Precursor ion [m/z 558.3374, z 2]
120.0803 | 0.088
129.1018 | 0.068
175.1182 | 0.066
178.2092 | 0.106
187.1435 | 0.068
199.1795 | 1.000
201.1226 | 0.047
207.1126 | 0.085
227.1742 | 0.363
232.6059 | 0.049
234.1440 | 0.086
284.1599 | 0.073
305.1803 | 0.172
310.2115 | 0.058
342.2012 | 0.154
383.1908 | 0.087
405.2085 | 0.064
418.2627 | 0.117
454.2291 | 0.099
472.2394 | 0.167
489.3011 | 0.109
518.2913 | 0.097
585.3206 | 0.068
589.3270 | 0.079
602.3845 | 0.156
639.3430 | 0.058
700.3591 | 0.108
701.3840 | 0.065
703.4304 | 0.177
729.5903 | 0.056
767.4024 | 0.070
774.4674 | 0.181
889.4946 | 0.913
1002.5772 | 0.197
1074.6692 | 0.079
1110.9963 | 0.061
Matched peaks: 129.10 is y1-H2O | 199.18 is a2 | 227.17 is b2 | 234.14 is y2 | 305.18 is y3 | 342.20 is b3 | 418.26 is y4 | 489.30 is y5 | 602.38 is y6 | 703.43 is y7 | 774.47 is y8 | 889.49 is y9 | 1002.58 is y10
Likeliest peptide: ILDATLAIASK (confidence 0.99)
Share of listed intensity explained: 67% | Backbone bonds with an ion: 9 of 10 | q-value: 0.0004 | Protein: HTH-type transcriptional repressor KstR (kstR, A0R528) | Organism: Mycolicibacterium smegmatis | Neutral mass: 1114.660 Da | Order not shown by the fragments: S10-K11

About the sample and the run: Source species: Mycolicibacterium smegmatis. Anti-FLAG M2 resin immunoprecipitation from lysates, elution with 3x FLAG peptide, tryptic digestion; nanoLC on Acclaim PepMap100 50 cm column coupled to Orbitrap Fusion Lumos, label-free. Sample details: material: cells; genotype: CarD-FLAG; treatment: anhydrotetracycline induction; dose: 1 ng/mL anhydrotetracycline; time: stationary phase (24 h); medium: Middlebrook 7H9 with 0.2% glycerol and 0.05% Tween 80; extract: anti-FLAG immunoprecipitation eluate. Digest: trypsin. Note that the data were acquired on Orbitrap Fusion Lumos with HCD fragmentation.